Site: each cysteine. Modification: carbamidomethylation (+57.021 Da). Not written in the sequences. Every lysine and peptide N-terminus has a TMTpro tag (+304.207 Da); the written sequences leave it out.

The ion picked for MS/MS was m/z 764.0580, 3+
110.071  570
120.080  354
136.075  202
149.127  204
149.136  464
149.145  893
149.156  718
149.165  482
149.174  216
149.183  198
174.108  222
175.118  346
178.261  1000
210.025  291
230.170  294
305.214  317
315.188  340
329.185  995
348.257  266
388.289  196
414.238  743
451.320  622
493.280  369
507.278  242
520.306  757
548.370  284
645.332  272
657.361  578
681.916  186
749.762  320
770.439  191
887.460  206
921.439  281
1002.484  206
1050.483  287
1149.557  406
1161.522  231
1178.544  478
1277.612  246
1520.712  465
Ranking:
1. TNHIGWVQEFLNEENR, high, 99%
Formula: C95[13C]7H153N27[15N]2O31
Protein: Formin-like protein 1 (Fmnl1, Q9JL26)
Protein positions: 130-145
Precursor neutral mass: 2289.152 Da
Interpreted peaks: 110.071 -> imm. H; 120.080 -> imm. F; 175.118 -> y_1; 305.214 -> tag ion; 329.185 -> b_3^2+; 414.238 -> b_5^2+; 507.278 -> b_6^2+; 520.306 -> b_2; 657.361 -> b_3; 921.439 -> y_7; 1050.483 -> y_8; 1161.522 -> y_9-17; 1178.544 -> y_9; 1277.612 -> y_10; 1520.712 -> y_12

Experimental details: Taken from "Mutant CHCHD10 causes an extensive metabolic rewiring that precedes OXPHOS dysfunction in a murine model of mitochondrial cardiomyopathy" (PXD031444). Derived from Mus musculus. Recorded for this sample: material: heart. The protein sample was treated with trypsin for digestion. Fragmentation was carried out by HCD, with Orbitrap Fusion Lumos as the instrument.